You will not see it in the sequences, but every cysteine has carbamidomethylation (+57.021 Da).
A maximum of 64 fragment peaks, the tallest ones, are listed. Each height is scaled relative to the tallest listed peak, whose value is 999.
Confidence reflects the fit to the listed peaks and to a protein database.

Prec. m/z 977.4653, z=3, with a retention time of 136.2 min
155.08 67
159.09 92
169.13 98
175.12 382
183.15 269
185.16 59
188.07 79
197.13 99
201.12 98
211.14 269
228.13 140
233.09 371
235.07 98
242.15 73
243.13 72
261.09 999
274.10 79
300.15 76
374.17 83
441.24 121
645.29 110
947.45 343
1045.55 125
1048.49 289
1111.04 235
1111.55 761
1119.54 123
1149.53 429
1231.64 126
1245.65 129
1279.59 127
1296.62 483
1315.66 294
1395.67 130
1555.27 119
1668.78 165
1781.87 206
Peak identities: 175.12 -> y_1 | 183.15 -> internal PL-CO | 201.12 -> internal IS | 211.14 -> internal PL | 233.09 -> a_2 | 235.07 -> internal SM(ox) | 243.13 -> internal EI | 261.09 -> b_2 | 274.10 -> internal GTD | 374.17 -> b_3 | 441.24 -> internal PLTE | 645.29 -> b_6-CH4SO | 947.45 -> y_7 | 1048.49 -> y_8 | 1111.55 -> y_19++ | 1149.53 -> b_10 | 1279.59 -> y_10-NH3 | 1296.62 -> y_10 | 1395.67 -> y_11 | 1668.78 -> y_14 | 1781.87 -> b_16
Rank 1: MEISM(ox)TPLTELGTDVFTTCNTFLHR
ID confidence: 90%
Alternatives: none
Mods: oxidation on M5 | Formula: C126H200N32O42S3 | Calculated monoisotopic mass: 2929.3660 Da | Matched intensity: 75% | Bonds covered: 11 of 24 | Protein match: Cytochrome c domain-containing protein (SPOA0039, Q5LLJ8) | Residues: 402-426 | Organism: Ruegeria pomeroyi | Measured neutral mass: 2929.374 Da

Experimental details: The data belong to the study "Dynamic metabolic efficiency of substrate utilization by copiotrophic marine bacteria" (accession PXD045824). The study's record names Alteromonas macleodii and Ruegeria pomeroyi DSS-3. Sample conditions: strain: DSS-3; material: cells; medium: acetate. The protease here was trypsin. What were the spectra measured on? Orbitrap Fusion.